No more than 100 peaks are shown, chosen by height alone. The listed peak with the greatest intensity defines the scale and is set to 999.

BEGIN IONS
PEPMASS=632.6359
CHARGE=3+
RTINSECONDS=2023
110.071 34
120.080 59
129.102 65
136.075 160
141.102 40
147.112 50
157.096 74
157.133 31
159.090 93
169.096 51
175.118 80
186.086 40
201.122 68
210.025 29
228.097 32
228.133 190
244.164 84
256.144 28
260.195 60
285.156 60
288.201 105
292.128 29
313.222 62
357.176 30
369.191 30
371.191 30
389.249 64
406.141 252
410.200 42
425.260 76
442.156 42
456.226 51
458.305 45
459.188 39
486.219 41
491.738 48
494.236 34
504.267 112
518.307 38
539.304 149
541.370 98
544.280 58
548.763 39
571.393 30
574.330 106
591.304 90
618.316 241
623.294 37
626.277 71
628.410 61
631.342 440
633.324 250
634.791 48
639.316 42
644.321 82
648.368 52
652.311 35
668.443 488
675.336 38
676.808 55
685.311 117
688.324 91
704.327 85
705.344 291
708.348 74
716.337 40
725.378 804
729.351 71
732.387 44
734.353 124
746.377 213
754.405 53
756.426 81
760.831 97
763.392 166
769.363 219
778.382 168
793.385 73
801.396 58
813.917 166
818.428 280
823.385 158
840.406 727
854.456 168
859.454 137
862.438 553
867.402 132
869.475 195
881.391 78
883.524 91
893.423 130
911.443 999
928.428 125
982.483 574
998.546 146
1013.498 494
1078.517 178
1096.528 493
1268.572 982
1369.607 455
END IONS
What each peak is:
175.118 → y1 +R
288.201 → y2 +L
425.260 → y3 +H
539.304 → y4 +N
725.378 → y5 +W
840.406 → y6 +D
911.443 → y7 +A
456.226 → y7 2+
982.483 → y8 +A
491.738 → y8 2+
1096.528 → y9 +N
548.763 → y9 2+
1268.572 → y11 +GD
634.791 → y11 2+
1369.607 → y12 +T
685.311 → y12 2+
157.096 → b2 +VG
228.133 → b3 +A
708.348 → y5-NH3
823.385 → y6-NH3
893.423 → y7-H2O
1078.517 → y9-H2O
626.277 → y11-NH3 2+
676.808 → y12-NH3 2+
129.102 → a2
186.086 → internal NA
110.071 → immonium H
159.090 → immonium W
Possible sequences:
1. VGAIWTGDNAADWNHLR (99%)
Elemental formula: C84H122N26O25 | Error: -11.4 ppm | Bonds covered: 13 of 16 | Protein match: Glucosidase II subunit alpha (PPAR00522_LOCUS7393, A0A7S0UX36) | Stretches of unproven order: V1-G2, I4-W5, G7-D8

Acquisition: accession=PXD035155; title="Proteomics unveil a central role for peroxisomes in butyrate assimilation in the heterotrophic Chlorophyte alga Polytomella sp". This sample is of Polytomella sp. SAG 198.80 origin. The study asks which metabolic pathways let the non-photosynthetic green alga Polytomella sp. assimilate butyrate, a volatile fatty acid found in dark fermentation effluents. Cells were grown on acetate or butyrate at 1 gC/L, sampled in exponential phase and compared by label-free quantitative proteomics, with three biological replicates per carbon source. Sample details: strain: SAG 198.80; material: cells; medium: HAP medium with acetate (1 gC/L); time: exponential growth phase. The digest was prepared with trypsin. Instrument for these spectra: Q Exactive HF.